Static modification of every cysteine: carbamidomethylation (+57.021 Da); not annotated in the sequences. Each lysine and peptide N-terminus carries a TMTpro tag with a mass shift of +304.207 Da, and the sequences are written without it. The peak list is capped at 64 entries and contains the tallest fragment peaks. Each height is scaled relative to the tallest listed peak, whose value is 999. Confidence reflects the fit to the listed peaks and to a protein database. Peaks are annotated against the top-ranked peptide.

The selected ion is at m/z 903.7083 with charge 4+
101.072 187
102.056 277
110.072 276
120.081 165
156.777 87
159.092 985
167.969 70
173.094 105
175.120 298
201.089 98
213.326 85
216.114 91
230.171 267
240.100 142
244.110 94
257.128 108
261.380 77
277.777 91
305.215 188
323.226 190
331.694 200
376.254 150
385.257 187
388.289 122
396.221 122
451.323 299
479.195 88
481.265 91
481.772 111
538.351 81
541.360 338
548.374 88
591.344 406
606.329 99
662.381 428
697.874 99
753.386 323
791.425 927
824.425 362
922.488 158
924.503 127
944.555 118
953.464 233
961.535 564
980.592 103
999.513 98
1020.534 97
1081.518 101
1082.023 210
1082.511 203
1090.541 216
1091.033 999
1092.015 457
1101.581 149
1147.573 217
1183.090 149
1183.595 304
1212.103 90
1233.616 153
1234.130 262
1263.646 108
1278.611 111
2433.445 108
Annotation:
- 175.120: y1+
- 385.257: y3+
- 541.360: y4+
- 922.488: y7+
- 376.254: b1+
- 591.344: b3+
- 662.381: b4+
- 791.425: b5+
- 961.535: b7+
- 1081.518: y19-H2O++
- 1082.023: y19-NH3++
- 101.072: immonium Q
- 102.056: immonium E
- 110.072: immonium H
- 159.092: immonium W
- 305.215: whole tag
First choice: ASQAELGWTALPSTGWEEISGVDEHDRPIR
Confidence in the match: 90%
Theoretical neutral mass: 3610.7977 Da
Share of listed intensity explained: 41%
Backbone bonds with an ion: 9 of 29
Protein: Ephrin type-A receptor 10 (Epha10, Q8BYG9)
Precursor neutral mass: 3610.804 Da
Order taken from the database: S2-Q3, L6-G7, W8-D23, E24-D26, P28-I29

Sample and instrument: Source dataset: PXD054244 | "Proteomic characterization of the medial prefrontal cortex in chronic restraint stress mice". Biological source: Mus musculus. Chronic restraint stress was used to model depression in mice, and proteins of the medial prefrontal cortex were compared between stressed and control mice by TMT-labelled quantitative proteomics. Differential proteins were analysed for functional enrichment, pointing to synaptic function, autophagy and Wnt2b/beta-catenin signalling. The sample: material: medial prefrontal cortex. Digestion enzyme: trypsin. The peptides were measured on Orbitrap Fusion Lumos.